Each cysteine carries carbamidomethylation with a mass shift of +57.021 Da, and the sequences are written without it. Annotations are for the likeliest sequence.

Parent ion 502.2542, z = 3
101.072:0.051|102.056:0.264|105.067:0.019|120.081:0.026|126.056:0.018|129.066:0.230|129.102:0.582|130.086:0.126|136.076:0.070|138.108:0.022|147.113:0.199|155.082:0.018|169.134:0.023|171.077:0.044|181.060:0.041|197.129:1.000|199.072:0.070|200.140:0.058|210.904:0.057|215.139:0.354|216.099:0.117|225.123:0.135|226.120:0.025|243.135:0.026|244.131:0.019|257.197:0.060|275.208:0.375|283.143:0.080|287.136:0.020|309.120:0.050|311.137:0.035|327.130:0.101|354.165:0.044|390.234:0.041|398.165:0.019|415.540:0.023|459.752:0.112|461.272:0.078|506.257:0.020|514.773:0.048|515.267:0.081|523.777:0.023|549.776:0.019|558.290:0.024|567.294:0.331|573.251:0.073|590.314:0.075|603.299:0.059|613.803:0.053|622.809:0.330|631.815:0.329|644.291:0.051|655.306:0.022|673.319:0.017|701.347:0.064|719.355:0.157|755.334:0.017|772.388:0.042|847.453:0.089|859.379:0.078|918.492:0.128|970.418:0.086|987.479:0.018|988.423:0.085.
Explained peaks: y1 +K at 147.113, y2 +K at 275.208, y2^2+ at 138.108, y3 +D at 390.234, y4 +A at 461.272, y5 +E at 590.314, y6 +E at 719.355, y7 +K at 847.453, y8 +A at 918.492, y8^2+ at 459.752, y9^2+ +Q at 523.777, y10^2+ +S at 567.294, y11^2+ +E at 631.815, b2 +EI at 243.135, y1-18 at 129.102, y1-17 at 130.086, y2-18 at 257.197, y6-18 at 701.347, y9-18^2+ at 514.773, y9-17^2+ at 515.267, y10-18^2+ at 558.290, y11-18^2+ at 622.809, b2-18 at 225.123, b3-18 at 354.165, a1 at 102.056, a2 at 215.139, internal AK at 200.140, internal SQ at 216.099, internal DK at 244.131, internal SQA at 287.136, imm(Q) at 101.072
First choice: EIESQAKEEADKK [confident]
Elemental formula: C62H105N17O26
Calculated mass: 1503.7417 Da
Intensity explained: 63%
Bonds covered: 11 of 12
Protein match: Ribonuclease Y (rny, Q18BJ3)
Protein positions: 170-182
Organism: Clostridioides difficile
Stretches of unproven order: E1-I2

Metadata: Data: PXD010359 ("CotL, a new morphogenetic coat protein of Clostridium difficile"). The sample was taken from Clostridioides difficile 630. Experimental condition: strain: 630; material: spores; extract: total spore proteins, urea 8 M. The protease here was trypsin. Which instrument and fragmentation? Q Exactive HF and HCD.